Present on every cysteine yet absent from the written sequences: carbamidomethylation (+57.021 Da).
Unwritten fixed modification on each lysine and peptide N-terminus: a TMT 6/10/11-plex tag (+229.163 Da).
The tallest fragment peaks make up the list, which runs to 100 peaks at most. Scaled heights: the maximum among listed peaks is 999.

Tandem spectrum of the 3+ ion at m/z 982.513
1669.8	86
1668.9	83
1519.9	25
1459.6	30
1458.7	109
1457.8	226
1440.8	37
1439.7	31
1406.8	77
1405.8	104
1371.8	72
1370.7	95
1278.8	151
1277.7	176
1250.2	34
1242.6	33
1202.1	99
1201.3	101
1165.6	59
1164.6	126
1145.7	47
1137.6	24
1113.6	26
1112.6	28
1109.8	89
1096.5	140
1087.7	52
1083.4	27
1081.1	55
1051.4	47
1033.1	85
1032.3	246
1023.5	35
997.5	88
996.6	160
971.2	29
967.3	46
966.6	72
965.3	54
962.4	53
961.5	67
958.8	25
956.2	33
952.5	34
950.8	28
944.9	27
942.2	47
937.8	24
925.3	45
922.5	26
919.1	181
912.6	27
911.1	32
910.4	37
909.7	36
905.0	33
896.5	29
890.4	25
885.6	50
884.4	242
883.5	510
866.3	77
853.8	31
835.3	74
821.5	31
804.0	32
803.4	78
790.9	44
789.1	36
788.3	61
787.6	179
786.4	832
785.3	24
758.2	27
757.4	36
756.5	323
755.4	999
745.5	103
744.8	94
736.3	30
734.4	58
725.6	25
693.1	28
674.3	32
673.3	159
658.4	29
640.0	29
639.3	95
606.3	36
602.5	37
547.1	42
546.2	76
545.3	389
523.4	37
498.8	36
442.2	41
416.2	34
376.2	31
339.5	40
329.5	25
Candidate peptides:
1) WWALPGGDEESPNPALLQPLPCLR | confident, 99%
Mods: only the fixed ones; Elemental formula: C132[13C]4H206N33[15N]O37S; Theoretical neutral mass: 2944.5108 Da; Explained intensity: 63%; Cleavages seen: 12 of 23; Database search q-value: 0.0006; Taxon: Paratrimastix pyriformis; Residues whose order the peaks leave open: W2-A3, P5-D8, P12-N13, P14-A15, L17-Q18, P21-R24
Fragment assignments:
416.2 b(1)
545.3 y(4)
546.2 y(4) iso1
639.3 y(11)++
658.4 y(5)
673.3 b(3)
674.3 b(3) iso1
744.8 y(13)++
755.4 y(6)
756.5 y(6) iso1
786.4 b(4)
787.6 b(4) iso1
883.5 y(7) or b(5)
919.1 b(15)++
922.5 b(6)-H2O
996.6 y(8)
1032.3 y(19)++ or b(17)++
1096.5 b(18)++
1109.8 y(9)
1112.6 b(8)
1201.3 b(20)++
1277.7 y(11)
1278.8 y(11) iso1
1370.7 b(10)
1371.8 b(10) iso1
1439.7 b(11)-H2O
1457.8 b(11)
1458.7 b(11) iso1
1668.9 b(13)
1669.8 b(13) iso1

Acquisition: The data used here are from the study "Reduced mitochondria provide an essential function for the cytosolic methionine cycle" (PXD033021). Species of origin: Paratrimastix pyriformis. Protease: trypsin. Mass spectrometer: Orbitrap Fusion. Fragmentation method: CID. Fragments were measured at unit resolution, so match them within 0.5 m/z.